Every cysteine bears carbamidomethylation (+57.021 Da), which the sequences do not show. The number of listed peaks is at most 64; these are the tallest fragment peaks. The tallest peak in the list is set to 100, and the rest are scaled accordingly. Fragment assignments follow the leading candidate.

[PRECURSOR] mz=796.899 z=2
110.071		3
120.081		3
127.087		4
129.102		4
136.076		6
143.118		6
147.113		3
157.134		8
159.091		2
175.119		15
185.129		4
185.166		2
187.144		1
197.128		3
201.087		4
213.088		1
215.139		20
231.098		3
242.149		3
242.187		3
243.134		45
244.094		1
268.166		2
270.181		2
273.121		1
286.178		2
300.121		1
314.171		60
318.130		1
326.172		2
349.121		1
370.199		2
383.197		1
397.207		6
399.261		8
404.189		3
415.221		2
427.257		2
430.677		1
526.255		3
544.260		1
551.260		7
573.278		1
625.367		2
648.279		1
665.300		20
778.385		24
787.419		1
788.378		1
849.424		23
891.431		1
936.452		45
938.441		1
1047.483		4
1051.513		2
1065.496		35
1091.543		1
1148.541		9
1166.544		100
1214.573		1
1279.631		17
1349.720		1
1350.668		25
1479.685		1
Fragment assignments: 120.081: immonium F, 157.134: int(AI-CO), 175.119: y1, 185.129: int(AI), 201.087: int(EA), 213.088: int(TE-H2O), 215.139: a2, 231.098: int(TE), 243.134: b2, 273.121: y2-NH3, 286.178: a3, 300.121: int(TES-H2O), 314.171: b3, 318.130: int(TES), 399.261: a4, 404.189: y3, 415.221: int(EAIT), 427.257: b4, 551.260: y4, 648.279: y5-NH3, 665.300: y5, 778.385: y6, 849.424: y7, 936.452: y8, 1047.483: y9-H2O, 1065.496: y9, 1148.541: y10-H2O, 1166.544: y10, 1279.631: y11, 1350.668: y12
Interpretation: LEAITESALNFNDR
Conf.: 0.99
Modified residues: none
Matched intensity: 87%
Source protein: Transcriptional regulatory protein AlgQ (algQ, P15275)
Location: 94-107

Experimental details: Origin (species): Pseudomonas aeruginosa BWHPSA046. Recorded for this sample: strain: PAO1; material: total cell lysate; extract: streptavidin enrichment of desthiobiotin-clicked proteins. The peptides result from digestion with trypsin. The measurements were made on Q Exactive Plus. Fragment peaks have been charge-reduced to 1+ wherever their charge could be determined.